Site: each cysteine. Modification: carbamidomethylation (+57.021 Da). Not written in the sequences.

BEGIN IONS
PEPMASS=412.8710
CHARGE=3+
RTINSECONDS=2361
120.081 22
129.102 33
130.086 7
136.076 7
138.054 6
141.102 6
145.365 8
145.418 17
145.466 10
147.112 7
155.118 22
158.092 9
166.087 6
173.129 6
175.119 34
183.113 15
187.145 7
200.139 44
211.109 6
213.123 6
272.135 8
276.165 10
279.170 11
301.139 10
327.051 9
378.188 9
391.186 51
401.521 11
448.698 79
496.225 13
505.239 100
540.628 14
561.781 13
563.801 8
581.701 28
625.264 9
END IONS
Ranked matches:
1. NLIDRETGM(+31.99)R (probable)
Modifications: dioxidation on M9
Formula: C48H85N17O19S
Mass error: -1.3 ppm
Taxon: Homo sapiens
Observed mass: 1235.591 Da
Stretches of unproven order: T7-M9
What each peak is: 505.24 is y8++, 448.70 is y7++, 391.19 is y6++, 200.14 is a2, 175.12 is y1, 496.23 is y4, 561.78 is y9++, 158.09 is y1-NH3, 625.26 is y5, 272.14 is int(DR), 211.11 is b2-NH3

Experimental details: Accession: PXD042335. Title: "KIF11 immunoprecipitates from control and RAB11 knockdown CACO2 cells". Material from Homo sapiens was analysed. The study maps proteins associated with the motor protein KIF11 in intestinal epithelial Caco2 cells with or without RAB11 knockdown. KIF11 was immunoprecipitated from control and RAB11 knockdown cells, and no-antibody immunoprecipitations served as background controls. Sample details: strain: Caco2; material: cell lysate immunoprecipitate; genotype: RAB11 knockdown; treatment: anti-KIF11 immunoprecipitation. Digestion of the proteins employed trypsin. Instrument: Q Exactive HF, HCD.